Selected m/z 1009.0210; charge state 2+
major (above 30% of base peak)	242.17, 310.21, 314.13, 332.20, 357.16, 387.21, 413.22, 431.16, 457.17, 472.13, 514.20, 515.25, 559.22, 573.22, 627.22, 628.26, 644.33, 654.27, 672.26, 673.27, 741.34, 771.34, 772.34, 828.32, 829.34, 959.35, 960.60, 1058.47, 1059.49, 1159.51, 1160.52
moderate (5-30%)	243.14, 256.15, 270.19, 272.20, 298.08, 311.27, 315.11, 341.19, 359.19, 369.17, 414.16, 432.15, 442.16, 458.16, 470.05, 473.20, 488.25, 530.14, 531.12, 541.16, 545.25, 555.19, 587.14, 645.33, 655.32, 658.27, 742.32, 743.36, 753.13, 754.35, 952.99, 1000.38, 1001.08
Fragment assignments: 514.20 -> y4, 310.21 -> y2, 672.26 -> b6, 959.35 -> y8, 242.17 -> b2, 627.22 -> y5, 771.34 -> b7, 472.13 -> b4, 357.16 -> b3, 828.32 -> y7, 654.27 -> b6-H2O, 1058.47 -> y9, 741.34 -> y6, 457.17 -> y3, 573.22 -> b5, 1159.51 -> y10, 555.19 -> b5-H2O, 473.20 -> b4 M+1, 742.32 -> y6 M+1, 545.25 -> a5
Hits:
#1 LKDDTVVSTVMSNLGFYK 99%
Molecular formula: C90H145N21O29S; Theoretical neutral mass: 2016.0238 Da; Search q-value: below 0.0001; Source protein: Phosphoglucosamine mutase (glmM, O34824); Protein's organism: Bacillus subtilis; Residues the ladder does not order: L1-K2, Y17-K18

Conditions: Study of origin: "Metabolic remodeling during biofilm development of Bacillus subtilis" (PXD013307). Sample organism: Bacillus subtilis subsp. subtilis NCIB 3610 = ATCC 6051 = DSM 10. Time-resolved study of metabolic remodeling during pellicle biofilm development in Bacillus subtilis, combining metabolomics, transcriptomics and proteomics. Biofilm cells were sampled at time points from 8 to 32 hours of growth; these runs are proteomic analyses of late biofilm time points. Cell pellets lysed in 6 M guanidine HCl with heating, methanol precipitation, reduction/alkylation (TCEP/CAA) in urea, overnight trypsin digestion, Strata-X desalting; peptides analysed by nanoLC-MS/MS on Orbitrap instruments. Recorded for this sample: strain: NCIB 3610; material: pellicle biofilm cells; time: 28 h. Digest: trypsin. The fragmentation method was HCD. Low-resolution MS/MS; allow 0.5 m/z on fragment masses.